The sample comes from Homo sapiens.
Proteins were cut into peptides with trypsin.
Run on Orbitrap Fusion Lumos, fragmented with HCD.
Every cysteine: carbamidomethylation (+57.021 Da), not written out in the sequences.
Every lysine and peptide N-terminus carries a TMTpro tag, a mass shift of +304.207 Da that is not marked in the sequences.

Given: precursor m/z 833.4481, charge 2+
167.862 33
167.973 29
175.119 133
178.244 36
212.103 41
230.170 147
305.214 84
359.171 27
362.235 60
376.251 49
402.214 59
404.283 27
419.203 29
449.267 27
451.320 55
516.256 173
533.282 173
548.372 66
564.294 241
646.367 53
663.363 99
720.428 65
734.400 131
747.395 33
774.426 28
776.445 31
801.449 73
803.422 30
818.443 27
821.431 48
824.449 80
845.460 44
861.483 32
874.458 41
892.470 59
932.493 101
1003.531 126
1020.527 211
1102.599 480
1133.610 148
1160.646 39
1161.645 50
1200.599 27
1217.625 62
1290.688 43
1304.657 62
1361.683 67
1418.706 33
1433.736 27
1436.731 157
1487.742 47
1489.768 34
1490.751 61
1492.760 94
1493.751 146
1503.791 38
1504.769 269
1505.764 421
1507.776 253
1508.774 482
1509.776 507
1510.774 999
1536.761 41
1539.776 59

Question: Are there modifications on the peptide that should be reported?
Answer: No, none.

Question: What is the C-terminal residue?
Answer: It is arginine (R).

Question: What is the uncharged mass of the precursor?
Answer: M = (m/z − 1.00728) × 2 = 1664.882 Da.

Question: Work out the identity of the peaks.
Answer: 175.119 [y(1) +R] | 533.282 [y(4) +PNF] | 646.367 [y(5) +L] | 774.426 [y(6) +Q] | 845.460 [y(7) +A] | 932.493 [y(8) +S] | 1003.531 [y(9) +A] | 1102.599 [y(10) +V] | 1217.625 [y(11) +D] | 1304.657 [y(12) +S] | 362.235 [b(1) +G] | 449.267 [b(2) +S] | 564.294 [b(3) +D] | 663.363 [b(4) +V] | 734.400 [b(5) +A] | 821.431 [b(6) +S] | 892.470 [b(7) +A] | 1020.527 [b(8) +Q] | 1133.610 [b(9) +L] | 419.203 [y(3)-17] | 516.256 [y(4)-17] | 1200.599 [y(11)-17] | 803.422 [b(6)-18] | 874.458 [b(7)-18] | 824.449 [parent-18^2+] | 359.171 [int PNF] | 305.214 [tag ion]

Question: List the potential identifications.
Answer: GSDVASAQLPNFR [very strong]

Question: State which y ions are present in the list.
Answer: y1, y4, y5, y6, y7, y8, y9, y10, y11 and y12.

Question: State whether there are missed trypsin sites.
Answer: Missed sites: 0.

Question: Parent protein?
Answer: 28S rRNA (uridine-N(3))-methyltransferase (SPOUT1, Q5T280), residues 293 to 305.